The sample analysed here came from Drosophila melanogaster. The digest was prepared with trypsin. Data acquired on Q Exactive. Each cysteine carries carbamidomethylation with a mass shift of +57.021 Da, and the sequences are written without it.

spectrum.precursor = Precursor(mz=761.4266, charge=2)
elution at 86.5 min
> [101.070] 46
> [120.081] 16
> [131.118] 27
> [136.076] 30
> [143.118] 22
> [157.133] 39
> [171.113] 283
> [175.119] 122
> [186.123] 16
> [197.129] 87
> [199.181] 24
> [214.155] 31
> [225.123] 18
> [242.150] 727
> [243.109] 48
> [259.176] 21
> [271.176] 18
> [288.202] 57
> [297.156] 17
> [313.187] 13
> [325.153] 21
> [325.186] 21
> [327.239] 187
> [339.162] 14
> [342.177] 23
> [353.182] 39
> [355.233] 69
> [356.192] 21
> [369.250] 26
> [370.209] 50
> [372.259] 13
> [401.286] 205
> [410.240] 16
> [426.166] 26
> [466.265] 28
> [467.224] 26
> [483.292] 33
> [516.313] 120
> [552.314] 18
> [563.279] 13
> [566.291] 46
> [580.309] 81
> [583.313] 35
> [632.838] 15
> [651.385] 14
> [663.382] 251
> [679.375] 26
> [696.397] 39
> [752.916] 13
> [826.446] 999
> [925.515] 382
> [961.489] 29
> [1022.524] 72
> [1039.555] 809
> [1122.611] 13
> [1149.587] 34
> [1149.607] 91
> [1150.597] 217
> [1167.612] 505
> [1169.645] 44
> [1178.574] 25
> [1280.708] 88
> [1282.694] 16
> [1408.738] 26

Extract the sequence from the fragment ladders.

The precursor's neutral mass is 1520.839 Da, given m/z 761.4266 and charge 2+.

Starting from water plus a proton (19.018), the y series reads from the C-terminus:
y1 175.119: +156.101 = R
y2 288.202: +113.083 = L/I
y3 401.286: +113.084 = L/I
y4 516.313: +115.027 = D
y5 663.382: +147.069 = F
y6 826.446: +163.064 = Y
y7 925.515: +99.069 = V
y8 1039.555: +114.040 = N
y9 1167.612: +128.057 = Q
y10 1280.708: +113.096 = L/I
Step from the final y ion to the whole peptide (MH+): 241.14 = a gap that could be L/I + Q

b ladder, starting at 1.007 for a proton, read from the N-terminus:
b2 171.113: +170.106 = a gap that could be A + V, or G + L/I
b3 242.150: +71.037 = A
b4 355.233: +113.083 = L/I
b5 483.292: +128.059 = Q
b7 696.397: +213.105 = a gap that could be G + R, or N + V

The steps fix <170.106>ALQNVYFDLLR, where a mass stands for residues that they leave open. Any L could be I.

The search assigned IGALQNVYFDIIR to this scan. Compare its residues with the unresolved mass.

IG accounts for the 170.106 gap (calc. 170.106).
Whole peptide: calculated 1520.835 Da, measured 1520.839.

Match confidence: almost certain
Peak assignments: 175.119: y1; 288.202: y2; 401.286: y3; 516.313: y4; 663.382: y5; 826.446: y6; 925.515: y7; 1039.555: y8; 1167.612: y9; 1280.708: y10; 171.113: b2; 242.150: b3; 355.233: b4; 483.292: b5; 696.397: b7; 271.176: y2-17; 1022.524: y8-17; 1149.607: y9-18; 1150.597: y9-17; 466.265: b5-17; 580.309: b6-17; 679.375: b7-17; 143.118: a2; 214.155: a3; 327.239: a4; 752.916: p-17^2+; 243.109: int QN; 313.187: int ALQ; 342.177: int QNV; 356.192: int LQN; 370.209: int GALQ; 426.166: int YFD; 101.070: Q immonium; 120.081: F immonium; 136.076: Y immonium